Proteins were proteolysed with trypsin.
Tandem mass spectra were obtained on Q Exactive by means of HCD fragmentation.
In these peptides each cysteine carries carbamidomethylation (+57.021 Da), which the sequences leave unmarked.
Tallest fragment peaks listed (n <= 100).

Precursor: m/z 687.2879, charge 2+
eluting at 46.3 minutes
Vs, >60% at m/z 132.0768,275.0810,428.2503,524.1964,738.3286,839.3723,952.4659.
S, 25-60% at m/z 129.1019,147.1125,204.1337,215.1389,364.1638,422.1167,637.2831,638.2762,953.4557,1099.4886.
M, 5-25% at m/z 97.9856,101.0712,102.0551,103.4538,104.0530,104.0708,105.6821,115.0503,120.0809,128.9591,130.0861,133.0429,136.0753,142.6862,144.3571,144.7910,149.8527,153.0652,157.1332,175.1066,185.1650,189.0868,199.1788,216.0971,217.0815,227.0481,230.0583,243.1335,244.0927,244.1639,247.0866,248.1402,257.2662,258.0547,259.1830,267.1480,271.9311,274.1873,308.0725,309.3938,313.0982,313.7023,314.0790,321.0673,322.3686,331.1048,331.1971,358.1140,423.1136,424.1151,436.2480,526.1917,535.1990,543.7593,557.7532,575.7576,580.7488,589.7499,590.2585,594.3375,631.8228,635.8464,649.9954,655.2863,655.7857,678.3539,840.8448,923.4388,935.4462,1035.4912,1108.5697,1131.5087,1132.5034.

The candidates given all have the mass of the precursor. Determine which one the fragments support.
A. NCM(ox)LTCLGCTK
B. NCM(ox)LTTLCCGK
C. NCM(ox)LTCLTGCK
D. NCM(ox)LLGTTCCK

Answer: B (NCM(ox)LTTLCCGK).

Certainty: 0.99
Peak labels: imm. M 104.0530 | y1-18 129.1019 | y1-17 130.0861 | imm. C(cam) 133.0429 | y1 147.1125 | y2 204.1337 | LT internal 215.1389 | a2 247.0866 | b2-17 258.0547 | b2 275.0810 | CM(ox) internal 308.0725 | CC internal 321.0673 | y3 364.1638 | b3 422.1167 | y4 524.1964 | b4 535.1990 | y5 637.2831 | p-64^2 655.2863 | p-64^2 13C 655.7857 | y6 738.3286 | y7 839.3723 | y8-17 935.4462 | y8 952.4659 | y9-64 1035.4912 | y9 1099.4886